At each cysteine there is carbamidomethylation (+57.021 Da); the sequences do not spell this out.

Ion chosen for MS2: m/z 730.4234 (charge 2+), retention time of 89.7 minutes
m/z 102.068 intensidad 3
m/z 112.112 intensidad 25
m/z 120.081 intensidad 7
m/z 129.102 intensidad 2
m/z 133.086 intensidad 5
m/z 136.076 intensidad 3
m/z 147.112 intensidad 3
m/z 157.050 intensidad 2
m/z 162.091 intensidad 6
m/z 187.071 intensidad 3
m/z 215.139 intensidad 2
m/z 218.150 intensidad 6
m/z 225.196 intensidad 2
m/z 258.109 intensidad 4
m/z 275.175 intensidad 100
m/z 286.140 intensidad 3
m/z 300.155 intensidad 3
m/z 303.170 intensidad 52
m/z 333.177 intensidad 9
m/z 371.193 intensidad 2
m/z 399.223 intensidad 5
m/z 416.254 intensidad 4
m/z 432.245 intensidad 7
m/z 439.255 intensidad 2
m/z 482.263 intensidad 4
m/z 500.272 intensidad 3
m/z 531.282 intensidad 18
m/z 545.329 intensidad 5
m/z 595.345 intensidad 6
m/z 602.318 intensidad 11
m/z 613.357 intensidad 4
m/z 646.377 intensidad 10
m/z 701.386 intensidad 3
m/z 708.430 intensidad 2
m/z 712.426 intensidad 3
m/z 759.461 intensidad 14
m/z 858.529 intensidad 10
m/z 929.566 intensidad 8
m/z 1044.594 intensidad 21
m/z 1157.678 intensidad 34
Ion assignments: y1 (147.11), y2 (218.15), y3 (333.18), y4 (432.25), y5 (545.33), y6 (646.38), y7 (759.46), y8 (858.53), y9 (929.57), y10 (1044.59), y11 (1157.68), b2 (303.17), b3 (416.25), b4 (531.28), b5 (602.32), b6 (701.39), y1-H2O (129.10), a1 (162.09), a2 (275.18), DA internal (187.07), IT internal (215.14), DAV internal (286.14), LDA internal (300.16), LDAV internal (399.22), immonium Y (136.08)
Leading candidate: (+26)-YLLDAVITLVDAK, fairly high, 85%
PTMs: an acetaldehyde adduct on the N-terminus | Share of listed intensity explained: 82% | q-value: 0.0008 | Precursor neutral mass: 1458.832 Da

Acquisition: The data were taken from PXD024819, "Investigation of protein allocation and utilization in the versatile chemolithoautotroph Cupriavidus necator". The sample was prepared from Cupriavidus necator H16. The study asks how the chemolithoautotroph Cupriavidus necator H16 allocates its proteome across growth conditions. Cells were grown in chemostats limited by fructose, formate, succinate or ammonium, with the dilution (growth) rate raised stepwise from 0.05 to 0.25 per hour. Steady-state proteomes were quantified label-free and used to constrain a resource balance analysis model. The sample: strain: H16 (DSM 428); genome: GCA_000009285.2; material: whole cells; setting: chemostat steady state; medium: minimal medium, ammonium limitation (fructose carbon source); dilution rate: 0.25 per hour. Peptides were produced with trypsin as the protease. Fragmentation was carried out by HCD, with Q Exactive HF as the instrument.